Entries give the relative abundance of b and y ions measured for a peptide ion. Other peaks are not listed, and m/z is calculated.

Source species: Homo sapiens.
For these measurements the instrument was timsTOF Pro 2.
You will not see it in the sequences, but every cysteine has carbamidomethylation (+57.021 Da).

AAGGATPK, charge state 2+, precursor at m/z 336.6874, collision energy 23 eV
[
244.1656 44 <y2+>,
328.1616 39 <b5+>,
345.2133 20 <y3+>,
416.2504 23 <y4+>,
473.2718 8 <y5+>,
530.2933 100 <y6+>,
601.3304 74 <y7+>
]

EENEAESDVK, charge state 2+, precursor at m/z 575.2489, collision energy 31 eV
[
246.1812 65 <y2+>,
259.0925 85 <b2+>,
361.2082 46 <y3+>,
448.2402 74 <y4+>,
577.2828 84 <y5+>,
648.3199 100 <y6+>,
702.2577 35 <b6+>,
777.3625 30 <y7+>,
891.4054 50 <y8+>,
904.3167 59 <b8+>,
1020.4480 15 <y9+>
]

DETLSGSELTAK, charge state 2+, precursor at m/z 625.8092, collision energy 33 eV
[
218.1499 22 <y2+>,
245.0768 12 <b2+>,
319.1976 18 <y3+>,
346.1245 45 <b3+>,
432.2816 22 <y4+>,
459.2086 14 <b4+>,
546.2406 4 <b5+>,
561.3243 9 <y5+>,
603.2620 4 <b6+>,
648.3563 16 <y6+>,
705.3777 62 <y7+>,
792.4098 100 <y8+>,
819.3367 4 <b8+>,
905.4938 32 <y9+>,
1006.5415 19 <y10+>
]

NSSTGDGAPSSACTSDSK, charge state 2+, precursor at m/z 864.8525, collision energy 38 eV
[
349.1718 19 <y3+>,
390.1619 77 <b4+>,
436.2038 100 <y4+>,
537.2515 38 <y5+>,
562.2103 44 <b6+>,
619.2318 50 <b7+>,
690.2689 83 <b8+>,
697.2821 92 <y6+>,
768.3193 83 <y7+>,
855.3513 19 <y8+>,
874.3537 98 <b10+>,
942.3833 60 <y9+>,
1039.4360 94 <y10+>,
1167.4946 85 <y12+>,
1282.5216 56 <y13+>,
1339.5431 19 <y14+>
]